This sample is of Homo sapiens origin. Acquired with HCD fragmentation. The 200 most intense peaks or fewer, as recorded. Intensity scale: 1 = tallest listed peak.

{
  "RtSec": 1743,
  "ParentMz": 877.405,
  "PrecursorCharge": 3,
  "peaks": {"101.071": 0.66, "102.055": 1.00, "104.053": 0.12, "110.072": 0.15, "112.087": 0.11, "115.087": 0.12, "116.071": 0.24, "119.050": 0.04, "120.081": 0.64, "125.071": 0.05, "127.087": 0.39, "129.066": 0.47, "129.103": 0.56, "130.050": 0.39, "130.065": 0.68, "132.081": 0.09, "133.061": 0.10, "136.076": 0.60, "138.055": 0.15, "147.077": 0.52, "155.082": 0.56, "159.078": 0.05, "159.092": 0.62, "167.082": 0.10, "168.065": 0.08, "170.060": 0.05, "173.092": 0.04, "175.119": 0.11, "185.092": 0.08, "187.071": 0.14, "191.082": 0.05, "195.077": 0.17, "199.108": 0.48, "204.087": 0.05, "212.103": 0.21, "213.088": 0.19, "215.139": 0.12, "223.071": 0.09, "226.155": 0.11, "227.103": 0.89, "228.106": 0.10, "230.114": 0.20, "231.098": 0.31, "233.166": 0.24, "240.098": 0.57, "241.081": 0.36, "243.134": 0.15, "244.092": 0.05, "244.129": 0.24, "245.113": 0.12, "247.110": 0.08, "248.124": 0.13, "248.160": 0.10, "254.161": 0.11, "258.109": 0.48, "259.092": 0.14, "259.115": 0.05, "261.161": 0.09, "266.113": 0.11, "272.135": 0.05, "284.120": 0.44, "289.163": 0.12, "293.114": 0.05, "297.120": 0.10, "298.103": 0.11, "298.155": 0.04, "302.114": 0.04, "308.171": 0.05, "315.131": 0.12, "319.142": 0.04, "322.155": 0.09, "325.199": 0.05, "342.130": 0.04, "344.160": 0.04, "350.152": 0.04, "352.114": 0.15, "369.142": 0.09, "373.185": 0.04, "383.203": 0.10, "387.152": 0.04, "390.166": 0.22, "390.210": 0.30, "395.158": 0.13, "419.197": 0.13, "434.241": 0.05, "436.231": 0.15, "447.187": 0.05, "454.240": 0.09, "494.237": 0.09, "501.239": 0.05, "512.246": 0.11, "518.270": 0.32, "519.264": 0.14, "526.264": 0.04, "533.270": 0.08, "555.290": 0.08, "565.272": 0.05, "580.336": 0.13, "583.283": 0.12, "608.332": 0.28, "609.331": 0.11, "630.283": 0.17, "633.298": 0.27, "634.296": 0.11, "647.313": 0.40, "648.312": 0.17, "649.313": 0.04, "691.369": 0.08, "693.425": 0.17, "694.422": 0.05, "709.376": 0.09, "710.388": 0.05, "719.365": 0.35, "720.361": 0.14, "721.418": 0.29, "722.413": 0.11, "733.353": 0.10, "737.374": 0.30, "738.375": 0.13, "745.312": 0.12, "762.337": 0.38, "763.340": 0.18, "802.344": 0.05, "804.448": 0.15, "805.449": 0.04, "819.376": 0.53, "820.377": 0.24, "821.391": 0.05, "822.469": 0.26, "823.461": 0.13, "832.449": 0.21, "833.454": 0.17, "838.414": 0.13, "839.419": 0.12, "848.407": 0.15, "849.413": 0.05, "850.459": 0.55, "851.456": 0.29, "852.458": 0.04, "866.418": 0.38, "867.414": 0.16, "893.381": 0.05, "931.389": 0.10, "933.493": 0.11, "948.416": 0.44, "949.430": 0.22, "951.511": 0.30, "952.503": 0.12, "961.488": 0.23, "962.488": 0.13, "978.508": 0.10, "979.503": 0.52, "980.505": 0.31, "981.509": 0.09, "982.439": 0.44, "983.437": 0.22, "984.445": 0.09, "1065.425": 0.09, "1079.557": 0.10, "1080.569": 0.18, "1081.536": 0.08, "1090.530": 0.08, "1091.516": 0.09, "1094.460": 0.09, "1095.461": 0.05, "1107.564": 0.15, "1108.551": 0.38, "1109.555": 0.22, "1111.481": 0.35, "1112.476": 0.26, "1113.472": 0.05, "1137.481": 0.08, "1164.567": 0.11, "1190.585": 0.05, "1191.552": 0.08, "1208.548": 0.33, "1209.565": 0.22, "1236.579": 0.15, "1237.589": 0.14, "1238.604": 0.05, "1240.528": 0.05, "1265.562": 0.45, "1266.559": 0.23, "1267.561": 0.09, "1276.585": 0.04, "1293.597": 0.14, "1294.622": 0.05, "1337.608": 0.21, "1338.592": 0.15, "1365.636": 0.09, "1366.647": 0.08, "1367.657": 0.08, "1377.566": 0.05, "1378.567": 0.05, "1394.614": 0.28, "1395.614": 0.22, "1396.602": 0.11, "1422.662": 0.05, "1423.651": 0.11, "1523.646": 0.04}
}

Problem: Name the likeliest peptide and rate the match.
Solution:
1. EEPRAPWIEQEGPEYWDRNTQ: 0.99

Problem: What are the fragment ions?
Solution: y1 147.077, y2 248.124, y4 518.270, y5 633.298, y6 819.376, y7 982.439, y8 1111.481, y9 1208.548, y10 1265.562, y11 1394.614, b2 259.092, b4 512.246, b5 583.283, b7 866.418, b8 979.503, b9 1108.551, b11 1365.636, b12 1422.662, y1-H2O 129.066, y1-NH3 130.050, y2-H2O 230.114, y3-H2O 344.160, y4-NH3 501.239, y6-NH3 802.344, y8-NH3 1094.460, y11-NH3 1377.566, b2-H2O 241.081, b4-H2O 494.237, b5-H2O 565.272, b7-H2O 848.407, b8-H2O 961.488, b9-H2O 1090.530, b9-NH3 1091.516, a1 102.055, a2 231.098, a5 555.290, a8 951.511, internal-QEG-H2O 297.120, internal-QEG 315.131, internal-PRA 325.199, internal-EQE-H2O 369.142, internal-EPR 383.203, internal-EQE 387.152, internal-PEY 390.166, internal-GPEY 447.187, internal-EPRA 454.240, internal-PWIE 526.264, internal-PRAPW 608.332, internal-PRAPWI 721.418, imm(Q) 101.071, imm(R-NH3) 112.087, imm(Y) 136.076, imm(W) 159.092, internal-PRAPW isotope 609.331, y5 isotope 634.296, y6 isotope 820.377, b7-H2O isotope 849.413, b7 isotope 867.414, b8-H2O isotope 962.488, b8 isotope 980.505, b8 2nd isotope 981.509, y7 isotope 983.437, y7 2nd isotope 984.445, y8-NH3 isotope 1095.461, b9 isotope 1109.555, y8 isotope 1112.476, y8 2nd isotope 1113.472, y10 isotope 1266.559, y10 2nd isotope 1267.561, b11 isotope 1366.647, b11 2nd isotope 1367.657, y11-NH3 isotope 1378.567, y11 isotope 1395.614

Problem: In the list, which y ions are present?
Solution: y1, y2, y4, y5, y6, y7, y8, y9, y10 and y11.

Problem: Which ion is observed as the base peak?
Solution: The peak at m/z 102.055 belongs to a1, i.e. the first residue (E), charge 1+, minus CO.

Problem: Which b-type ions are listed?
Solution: b2, b4, b5, b7, b8, b9, b11 and b12.